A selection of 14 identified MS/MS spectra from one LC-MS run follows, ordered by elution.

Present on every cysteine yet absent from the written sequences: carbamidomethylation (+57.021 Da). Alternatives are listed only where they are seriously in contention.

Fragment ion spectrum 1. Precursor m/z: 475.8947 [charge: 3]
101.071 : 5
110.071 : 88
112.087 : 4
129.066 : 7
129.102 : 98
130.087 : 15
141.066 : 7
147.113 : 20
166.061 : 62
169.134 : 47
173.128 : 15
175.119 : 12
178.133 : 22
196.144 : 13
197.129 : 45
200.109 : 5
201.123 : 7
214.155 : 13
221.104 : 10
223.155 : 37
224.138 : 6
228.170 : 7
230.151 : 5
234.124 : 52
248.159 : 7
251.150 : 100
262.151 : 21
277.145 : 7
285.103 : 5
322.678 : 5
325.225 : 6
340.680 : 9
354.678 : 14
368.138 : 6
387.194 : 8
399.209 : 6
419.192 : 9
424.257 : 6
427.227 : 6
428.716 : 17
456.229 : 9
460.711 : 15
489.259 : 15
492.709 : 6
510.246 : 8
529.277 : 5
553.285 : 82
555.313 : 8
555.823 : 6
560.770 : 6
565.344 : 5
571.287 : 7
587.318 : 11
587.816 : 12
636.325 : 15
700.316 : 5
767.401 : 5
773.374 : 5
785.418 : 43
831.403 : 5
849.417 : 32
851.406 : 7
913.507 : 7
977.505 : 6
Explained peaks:
175.119,y1 +R
262.151,y2 +S
399.209,y3 +H
200.109,y3^2+
456.229,y4 +G
553.285,y5 +P
277.145,y5^2+
700.316,y6 +M[Oxidation]
419.192,y7^2+ +H
492.709,y8^2+ +M[Oxidation]
773.374,y7-CH4SO
387.194,y7-CH4SO^2+
460.711,y8-CH4SO^2+
224.138,b2-H2O
424.257,b4-H2O
571.287,b5-H2O
354.678,b6-H2O^2+
101.071,a1
214.155,a2
110.071,immonium H
112.087,immonium R-NH3
Suggested sequence: QLTVM[Oxidation]HM[Oxidation]PGHSR, near certain

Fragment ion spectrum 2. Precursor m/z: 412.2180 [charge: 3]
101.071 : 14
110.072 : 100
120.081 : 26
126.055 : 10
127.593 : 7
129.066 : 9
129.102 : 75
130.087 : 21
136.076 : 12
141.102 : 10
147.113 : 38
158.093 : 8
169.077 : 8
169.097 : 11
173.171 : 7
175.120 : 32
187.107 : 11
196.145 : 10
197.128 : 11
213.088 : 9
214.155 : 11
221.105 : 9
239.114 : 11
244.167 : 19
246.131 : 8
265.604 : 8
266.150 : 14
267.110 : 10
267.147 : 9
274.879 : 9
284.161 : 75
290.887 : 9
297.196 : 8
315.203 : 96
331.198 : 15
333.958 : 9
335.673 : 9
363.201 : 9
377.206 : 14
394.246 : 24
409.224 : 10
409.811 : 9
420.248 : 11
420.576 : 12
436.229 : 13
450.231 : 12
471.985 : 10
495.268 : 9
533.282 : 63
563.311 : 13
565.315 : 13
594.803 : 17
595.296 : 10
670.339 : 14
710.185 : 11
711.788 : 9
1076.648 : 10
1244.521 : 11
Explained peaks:
175.120,y1 +R
436.229,y3 +NF
533.282,y4 +P
267.147,y4^2+
670.339,y5 +H
335.673,y5^2+
565.315,b5
158.093,y1-NH3
169.097,b2-NH3
141.102,b3-H2O^2+
110.072,immonium H
120.081,immonium F
Suggested sequence: KGIEHHPNFR, very likely

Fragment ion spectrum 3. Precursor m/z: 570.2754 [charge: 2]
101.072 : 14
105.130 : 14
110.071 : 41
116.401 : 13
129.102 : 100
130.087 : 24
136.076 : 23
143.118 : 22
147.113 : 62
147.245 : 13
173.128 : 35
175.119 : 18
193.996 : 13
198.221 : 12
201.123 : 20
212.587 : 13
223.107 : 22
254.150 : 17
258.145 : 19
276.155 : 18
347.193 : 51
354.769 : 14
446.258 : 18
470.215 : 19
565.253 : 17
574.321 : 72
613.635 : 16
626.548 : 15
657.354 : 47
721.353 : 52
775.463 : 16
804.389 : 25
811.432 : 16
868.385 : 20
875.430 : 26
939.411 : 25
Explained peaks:
147.113,y1 +K
276.155,y2 +E
347.193,y3 +A
446.258,y4 +V
574.321,y6 +GA
721.353,y7 +M[Oxidation]
868.385,y8 +M[Oxidation]
939.411,y9 +A
470.215,y9^2+
201.123,b2 +LS
129.102,y1-H2O
130.087,y1-NH3
258.145,y2-H2O
657.354,y7-CH4SO
804.389,y8-CH4SO
875.430,y9-CH4SO
254.150,b3-H2O
173.128,a2
Suggested sequence: LSAM[Oxidation]M[Oxidation]GAVAEK, near certain

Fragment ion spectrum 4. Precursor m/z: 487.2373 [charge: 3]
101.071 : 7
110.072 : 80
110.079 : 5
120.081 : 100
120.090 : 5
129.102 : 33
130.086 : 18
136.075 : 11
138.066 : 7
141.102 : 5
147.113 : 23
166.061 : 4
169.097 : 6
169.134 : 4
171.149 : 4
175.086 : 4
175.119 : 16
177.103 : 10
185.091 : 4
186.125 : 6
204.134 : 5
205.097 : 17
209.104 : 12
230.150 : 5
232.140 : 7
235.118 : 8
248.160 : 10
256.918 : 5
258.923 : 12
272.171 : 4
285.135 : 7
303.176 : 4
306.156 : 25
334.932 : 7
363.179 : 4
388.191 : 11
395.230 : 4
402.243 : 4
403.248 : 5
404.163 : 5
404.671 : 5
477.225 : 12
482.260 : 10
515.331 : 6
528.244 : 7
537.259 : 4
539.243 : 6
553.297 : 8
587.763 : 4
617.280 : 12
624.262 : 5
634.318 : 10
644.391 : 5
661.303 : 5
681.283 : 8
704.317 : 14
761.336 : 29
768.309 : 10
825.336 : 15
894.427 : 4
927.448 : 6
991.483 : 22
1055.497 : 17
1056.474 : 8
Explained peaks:
147.113,y1 +K
248.160,y2 +T
395.230,y3 +F
482.260,y4 +S
553.297,y5 +A
528.244,y10^2+
129.102,y1-H2O
130.086,y1-NH3
230.150,y2-H2O
894.427,y9-CH4SO
991.483,y10-CH4SO
587.763,y11-H2O^2+
169.134,a2
306.156,int. PAH
110.072,immonium H
120.081,immonium F
Suggested sequence: VPAHPSGNM[Oxidation]ASFTK, very likely
Apparently also in the isolation window: FGSGMNM[Oxidation]GR [z=2] - y1 175.119, b2 205.097, y2 232.140, y5 624.262, y6 681.283, y7 768.309, y8 825.336

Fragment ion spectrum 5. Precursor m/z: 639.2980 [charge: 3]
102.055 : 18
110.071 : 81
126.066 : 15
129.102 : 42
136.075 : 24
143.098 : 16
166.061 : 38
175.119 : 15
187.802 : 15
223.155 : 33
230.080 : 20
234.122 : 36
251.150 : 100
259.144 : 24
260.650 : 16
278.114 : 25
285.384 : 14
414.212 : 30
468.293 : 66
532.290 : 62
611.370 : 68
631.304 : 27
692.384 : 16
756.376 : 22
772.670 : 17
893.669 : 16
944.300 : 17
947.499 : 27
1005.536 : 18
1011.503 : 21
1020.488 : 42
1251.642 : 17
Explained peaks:
175.119,y1 +R
532.290,y4 +PM[Oxidation]L
756.376,y6 +SH
1011.503,y9 +PGT
251.150,b2 +LH
414.212,b3 +Y
468.293,y4-CH4SO
692.384,y6-CH4SO
947.499,y9-CH4SO
223.155,a2
102.055,immonium E
110.071,immonium H
136.075,immonium Y
Suggested sequence: LHYM[Oxidation]QESPGTSHPM[Oxidation]LR, very likely

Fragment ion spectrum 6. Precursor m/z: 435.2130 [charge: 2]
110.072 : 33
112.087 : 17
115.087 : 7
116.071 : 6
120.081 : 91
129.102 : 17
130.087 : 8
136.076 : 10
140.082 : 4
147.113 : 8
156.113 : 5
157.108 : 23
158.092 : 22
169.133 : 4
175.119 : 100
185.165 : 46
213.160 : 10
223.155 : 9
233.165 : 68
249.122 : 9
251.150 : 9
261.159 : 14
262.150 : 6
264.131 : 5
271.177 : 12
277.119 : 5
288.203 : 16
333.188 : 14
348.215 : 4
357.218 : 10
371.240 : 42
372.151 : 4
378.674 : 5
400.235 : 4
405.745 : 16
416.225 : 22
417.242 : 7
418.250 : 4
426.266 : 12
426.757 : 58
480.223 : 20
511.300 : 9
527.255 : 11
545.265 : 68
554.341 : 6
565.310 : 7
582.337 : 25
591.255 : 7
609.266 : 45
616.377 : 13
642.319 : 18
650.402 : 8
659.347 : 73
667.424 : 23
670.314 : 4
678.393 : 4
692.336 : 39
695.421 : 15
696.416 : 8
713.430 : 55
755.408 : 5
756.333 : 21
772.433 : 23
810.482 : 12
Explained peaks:
175.119,y1 +R
262.150,y2 +S
333.188,y3 +A
480.223,y4 +M[Oxidation]
609.266,y5 +E
756.333,y6 +F
378.674,y6^2+
261.159,b2 +LF
157.108,y1-H2O
158.092,y1-NH3
416.225,y4-CH4SO
545.265,y5-CH4SO
591.255,y5-H2O
692.336,y6-CH4SO
233.165,a2
112.087,immonium R-NH3
120.081,immonium F
Suggested sequence: LFEM[Oxidation]ASR, near certain

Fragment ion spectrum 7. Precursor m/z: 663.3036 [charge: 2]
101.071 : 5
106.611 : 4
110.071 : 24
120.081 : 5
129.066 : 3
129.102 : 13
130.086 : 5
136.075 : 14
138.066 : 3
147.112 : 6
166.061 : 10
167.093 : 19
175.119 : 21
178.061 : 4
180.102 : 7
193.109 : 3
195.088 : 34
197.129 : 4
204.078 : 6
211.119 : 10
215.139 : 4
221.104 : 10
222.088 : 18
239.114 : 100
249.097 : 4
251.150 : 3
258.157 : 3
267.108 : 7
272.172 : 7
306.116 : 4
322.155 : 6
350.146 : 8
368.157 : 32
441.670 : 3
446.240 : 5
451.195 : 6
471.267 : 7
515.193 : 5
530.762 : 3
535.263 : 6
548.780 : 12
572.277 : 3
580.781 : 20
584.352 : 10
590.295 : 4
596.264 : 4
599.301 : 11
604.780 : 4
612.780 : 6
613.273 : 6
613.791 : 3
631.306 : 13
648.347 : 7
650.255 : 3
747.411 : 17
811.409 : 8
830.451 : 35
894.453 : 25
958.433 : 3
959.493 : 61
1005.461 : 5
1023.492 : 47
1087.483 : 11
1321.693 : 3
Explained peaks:
175.119,y1 +R
322.155,y2 +M[Oxidation]
535.263,y4 +NV
648.347,y5 +L
811.409,y6 +Y
958.433,y7 +M[Oxidation]
1087.483,y8 +E
612.780,y9^2+ +H
239.114,b2 +TH
368.157,b3 +E
515.193,b4 +M[Oxidation]
258.157,y2-CH4SO
471.267,y4-CH4SO
584.352,y5-CH4SO
747.411,y6-CH4SO
894.453,y7-CH4SO
1023.492,y8-CH4SO
580.781,y9-CH4SO^2+
221.104,b2-H2O
350.146,b3-H2O
451.195,b4-CH4SO
211.119,a2
631.306,precursor-CH4SO^2+
110.071,immonium H
136.075,immonium Y
Suggested sequence: THEM[Oxidation]YLNVM[Oxidation]R, near certain

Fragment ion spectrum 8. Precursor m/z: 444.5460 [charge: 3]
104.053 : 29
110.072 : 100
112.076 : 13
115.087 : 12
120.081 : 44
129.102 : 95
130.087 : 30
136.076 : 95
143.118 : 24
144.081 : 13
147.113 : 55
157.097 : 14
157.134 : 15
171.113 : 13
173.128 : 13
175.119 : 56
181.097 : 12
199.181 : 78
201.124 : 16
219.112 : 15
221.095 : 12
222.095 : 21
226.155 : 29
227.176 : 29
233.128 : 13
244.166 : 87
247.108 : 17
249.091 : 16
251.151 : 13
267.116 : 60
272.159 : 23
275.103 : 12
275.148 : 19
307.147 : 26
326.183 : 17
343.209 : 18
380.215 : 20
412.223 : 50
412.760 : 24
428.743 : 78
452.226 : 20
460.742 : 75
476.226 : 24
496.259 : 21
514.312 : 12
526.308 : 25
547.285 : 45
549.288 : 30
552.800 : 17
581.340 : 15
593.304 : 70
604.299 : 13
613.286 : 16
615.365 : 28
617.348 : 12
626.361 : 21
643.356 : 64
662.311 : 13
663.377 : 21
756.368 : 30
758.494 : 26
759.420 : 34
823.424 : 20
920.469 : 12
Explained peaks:
175.119,y1 +R
476.226,y4 +GPM[Oxidation]
613.286,y5 +H
307.147,y5^2+
823.424,y7 +PL
412.223,y7^2+
920.469,y8 +P
460.742,y8^2+
249.091,b2 +M[Oxidation]T
549.288,y5-CH4SO
275.148,y5-CH4SO^2+
380.215,y7-CH4SO^2+
428.743,y8-CH4SO^2+
452.226,y8-NH3^2+
221.095,a2
104.053,immonium M
110.072,immonium H
136.076,immonium Y
Suggested sequence: M[Oxidation]TYPPLHGPM[Oxidation]R, near certain

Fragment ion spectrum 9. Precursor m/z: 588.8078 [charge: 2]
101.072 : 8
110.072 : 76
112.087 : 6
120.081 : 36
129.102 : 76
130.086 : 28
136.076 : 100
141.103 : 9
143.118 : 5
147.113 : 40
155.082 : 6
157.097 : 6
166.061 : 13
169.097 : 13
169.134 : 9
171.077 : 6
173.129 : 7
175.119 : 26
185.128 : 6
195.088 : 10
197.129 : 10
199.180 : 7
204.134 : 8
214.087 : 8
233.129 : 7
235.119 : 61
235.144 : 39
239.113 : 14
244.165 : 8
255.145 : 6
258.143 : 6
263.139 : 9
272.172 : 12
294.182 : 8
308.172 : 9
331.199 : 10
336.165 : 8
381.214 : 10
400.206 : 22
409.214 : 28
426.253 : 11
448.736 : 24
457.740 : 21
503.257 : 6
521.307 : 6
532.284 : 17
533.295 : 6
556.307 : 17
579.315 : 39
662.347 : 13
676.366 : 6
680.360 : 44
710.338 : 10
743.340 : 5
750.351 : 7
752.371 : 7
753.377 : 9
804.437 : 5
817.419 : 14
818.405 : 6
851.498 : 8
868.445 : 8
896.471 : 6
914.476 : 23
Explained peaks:
147.113,y1 +K
294.182,y2 +F
381.214,y3 +S
579.315,y5 +PT
680.360,y6 +T
817.419,y7 +H
409.214,y7^2+
914.476,y8 +P
457.740,y8^2+
263.139,b2 +VY
129.102,y1-H2O
130.086,y1-NH3
662.347,y6-H2O
400.206,y7-H2O^2+
896.471,y8-H2O
448.736,y8-H2O^2+
235.144,a2
235.119,int. PH
239.113,int. HT
336.165,int. PHT
110.072,immonium H
120.081,immonium F
136.076,immonium Y
Suggested sequence: VYPHTPTSFK, near certain

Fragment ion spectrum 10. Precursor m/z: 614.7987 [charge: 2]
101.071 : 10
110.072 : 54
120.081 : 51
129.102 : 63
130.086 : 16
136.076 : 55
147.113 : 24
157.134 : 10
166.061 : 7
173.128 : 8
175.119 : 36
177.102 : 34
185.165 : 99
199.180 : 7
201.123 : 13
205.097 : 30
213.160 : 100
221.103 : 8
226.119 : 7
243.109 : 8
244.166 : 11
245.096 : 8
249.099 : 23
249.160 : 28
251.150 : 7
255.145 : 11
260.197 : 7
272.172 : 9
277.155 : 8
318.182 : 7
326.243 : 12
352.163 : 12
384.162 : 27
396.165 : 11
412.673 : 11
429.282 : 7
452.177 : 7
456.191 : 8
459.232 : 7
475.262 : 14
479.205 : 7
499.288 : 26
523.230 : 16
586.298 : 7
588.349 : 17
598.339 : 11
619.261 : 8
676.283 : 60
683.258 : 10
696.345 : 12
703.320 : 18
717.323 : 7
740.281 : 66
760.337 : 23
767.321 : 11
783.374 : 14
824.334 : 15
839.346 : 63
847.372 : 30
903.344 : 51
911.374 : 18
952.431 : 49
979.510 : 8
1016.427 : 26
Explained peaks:
175.119,y1 +R
479.205,y4 +SGC
683.258,y6 +GM[Oxidation]
740.281,y7 +G
903.344,y8 +Y
452.177,y8^2+
1016.427,y9 +I
213.160,b2 +LV
326.243,b3 +I
619.261,y6-CH4SO
676.283,y7-CH4SO
839.346,y8-CH4SO
952.431,y9-CH4SO
185.165,a2
136.076,immonium Y
Suggested sequence: LVIYGGM[Oxidation]SGCR, very likely
Apparently also in the isolation window: GFLSGPM[Oxidation]GSGM[Oxidation]R [z=2] - b2 205.097, b3 318.182, y5 523.230, y7 767.321, y8 824.334, y9 911.374

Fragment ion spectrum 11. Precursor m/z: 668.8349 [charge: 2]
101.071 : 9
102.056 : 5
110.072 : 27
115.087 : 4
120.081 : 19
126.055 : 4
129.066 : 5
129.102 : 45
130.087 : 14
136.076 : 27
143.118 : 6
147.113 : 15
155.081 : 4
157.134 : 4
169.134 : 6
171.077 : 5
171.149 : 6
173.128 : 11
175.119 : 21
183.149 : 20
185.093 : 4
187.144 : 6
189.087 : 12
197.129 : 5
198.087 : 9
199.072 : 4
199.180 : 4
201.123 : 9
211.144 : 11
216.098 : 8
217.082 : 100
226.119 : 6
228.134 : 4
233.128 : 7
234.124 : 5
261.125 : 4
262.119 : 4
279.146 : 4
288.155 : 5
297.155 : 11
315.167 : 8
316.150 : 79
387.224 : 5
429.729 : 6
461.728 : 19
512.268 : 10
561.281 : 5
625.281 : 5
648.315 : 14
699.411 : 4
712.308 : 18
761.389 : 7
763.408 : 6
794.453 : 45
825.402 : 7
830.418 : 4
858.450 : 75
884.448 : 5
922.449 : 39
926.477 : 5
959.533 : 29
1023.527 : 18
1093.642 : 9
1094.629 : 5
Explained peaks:
175.119,y1 +R
625.281,y5
712.308,y6 +S
825.402,y7 +L
922.449,y8 +P
461.728,y8^2+
217.082,b2 +SE
316.150,b3 +V
512.268,b5 +VP
561.281,y5-CH4SO
648.315,y6-CH4SO
858.450,y8-CH4SO
429.729,y8-CH4SO^2+
199.072,b2-H2O
189.087,a2
288.155,a3
102.056,immonium E
Suggested sequence: SEVVPLSGM[Oxidation]M[Oxidation]VR, near certain

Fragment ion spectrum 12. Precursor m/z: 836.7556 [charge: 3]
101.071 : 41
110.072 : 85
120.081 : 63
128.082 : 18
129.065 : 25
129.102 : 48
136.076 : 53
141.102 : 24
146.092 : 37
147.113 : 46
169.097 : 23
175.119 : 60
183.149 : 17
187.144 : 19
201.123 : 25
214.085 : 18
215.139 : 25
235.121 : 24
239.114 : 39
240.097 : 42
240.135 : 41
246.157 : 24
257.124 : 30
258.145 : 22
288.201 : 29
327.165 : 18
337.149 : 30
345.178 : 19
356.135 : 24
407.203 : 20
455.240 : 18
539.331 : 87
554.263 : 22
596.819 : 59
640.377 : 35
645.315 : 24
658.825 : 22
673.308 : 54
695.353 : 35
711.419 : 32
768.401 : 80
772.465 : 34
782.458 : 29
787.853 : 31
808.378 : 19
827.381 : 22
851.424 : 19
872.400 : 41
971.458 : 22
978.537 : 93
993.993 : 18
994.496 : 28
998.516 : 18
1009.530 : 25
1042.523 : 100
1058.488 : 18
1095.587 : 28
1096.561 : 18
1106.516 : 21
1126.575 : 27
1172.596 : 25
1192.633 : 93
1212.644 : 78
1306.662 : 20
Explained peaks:
175.119,y1 +R
246.157,y2 +A
768.401,y8
978.537,y10 +PL
1212.644,y12 +PH
993.993,y19^2+
1042.523,y20^2+ +P
1126.575,y22^2+ +PA
257.124,b2 +QQ
239.114,b2-H2O
240.097,b2-NH3
337.149,b3-NH3
407.203,b4-H2O
994.496,b19-H2O^2+
101.071,a1
240.135,int. APA
110.072,immonium H
120.081,immonium F
Suggested sequence: QQPAPPDCGVFVPHPLPAPAGEAR, very likely

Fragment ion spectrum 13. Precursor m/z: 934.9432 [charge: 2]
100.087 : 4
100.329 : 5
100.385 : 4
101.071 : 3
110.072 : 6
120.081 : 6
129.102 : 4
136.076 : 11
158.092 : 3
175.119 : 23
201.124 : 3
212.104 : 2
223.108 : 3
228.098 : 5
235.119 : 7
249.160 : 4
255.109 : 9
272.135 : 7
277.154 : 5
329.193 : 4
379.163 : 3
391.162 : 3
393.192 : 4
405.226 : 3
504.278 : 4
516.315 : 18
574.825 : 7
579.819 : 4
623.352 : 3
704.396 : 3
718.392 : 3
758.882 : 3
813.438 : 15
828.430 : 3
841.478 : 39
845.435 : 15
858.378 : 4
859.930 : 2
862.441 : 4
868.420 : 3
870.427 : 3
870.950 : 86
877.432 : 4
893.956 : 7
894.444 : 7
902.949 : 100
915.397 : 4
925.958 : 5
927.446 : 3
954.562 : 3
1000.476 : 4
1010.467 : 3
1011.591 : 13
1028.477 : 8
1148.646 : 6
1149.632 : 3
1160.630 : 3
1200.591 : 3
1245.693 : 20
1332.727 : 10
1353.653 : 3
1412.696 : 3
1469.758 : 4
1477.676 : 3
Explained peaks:
175.119,y1 +R
393.192,y3 +AM[Oxidation]
877.432,y14^2+
272.135,b2 +DR
1200.591,b10
158.092,y1-NH3
329.193,y3-CH4SO
718.392,y6-CH4SO
1160.630,y10-CH4SO
845.435,y14-CH4SO^2+
868.420,y14-H2O^2+
255.109,b2-NH3
1412.696,b12-CH4SO
902.949,precursor-CH4SO^2+
120.081,immonium F
Suggested sequence: DRPM[Oxidation]EESLLLFEAM[Oxidation]R, very likely

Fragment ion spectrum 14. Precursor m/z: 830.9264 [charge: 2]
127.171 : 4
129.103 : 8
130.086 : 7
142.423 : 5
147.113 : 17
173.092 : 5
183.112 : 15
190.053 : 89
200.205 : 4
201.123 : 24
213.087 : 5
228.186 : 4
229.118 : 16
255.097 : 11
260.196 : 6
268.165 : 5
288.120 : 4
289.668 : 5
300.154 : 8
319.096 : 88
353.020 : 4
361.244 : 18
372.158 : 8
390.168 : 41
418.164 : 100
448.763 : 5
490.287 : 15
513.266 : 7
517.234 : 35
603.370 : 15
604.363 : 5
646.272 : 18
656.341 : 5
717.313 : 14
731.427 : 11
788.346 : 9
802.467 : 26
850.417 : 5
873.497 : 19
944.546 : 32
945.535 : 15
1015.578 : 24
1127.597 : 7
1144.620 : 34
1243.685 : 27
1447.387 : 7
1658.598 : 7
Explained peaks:
147.113,y1 +K
260.196,y2 +L
361.244,y3 +T
490.287,y4 +E
603.370,y5 +L
731.427,y6 +Q
802.467,y7 +A
873.497,y8 +A
944.546,y9 +A
1015.578,y10 +A
1144.620,y11 +E
1243.685,y12 +V
190.053,b1 +[Acetyl]-M[Oxidation]
319.096,b2 +E
418.164,b3 +V
517.234,b4 +V
646.272,b5 +E
717.313,b6 +A
788.346,b7 +A
129.103,y1-H2O
130.086,y1-NH3
1127.597,y11-NH3
255.097,b2-CH4SO
390.168,a3
201.123,int. EV-CO
229.118,int. EV
300.154,int. VEA
Suggested sequence: [Acetyl]-M[Oxidation]EVVEAAAAQLETLK, near certain

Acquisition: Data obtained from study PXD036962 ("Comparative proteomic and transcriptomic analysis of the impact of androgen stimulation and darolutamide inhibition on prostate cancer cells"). The sample was prepared from Homo sapiens. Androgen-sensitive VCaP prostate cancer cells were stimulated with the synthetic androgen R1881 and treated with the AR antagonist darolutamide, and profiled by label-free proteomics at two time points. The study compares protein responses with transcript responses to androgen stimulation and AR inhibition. Sample conditions: strain: VCaP; material: prostate cancer cell line. The proteins underwent trypsin digestion. Measured on Q Exactive Plus (HCD).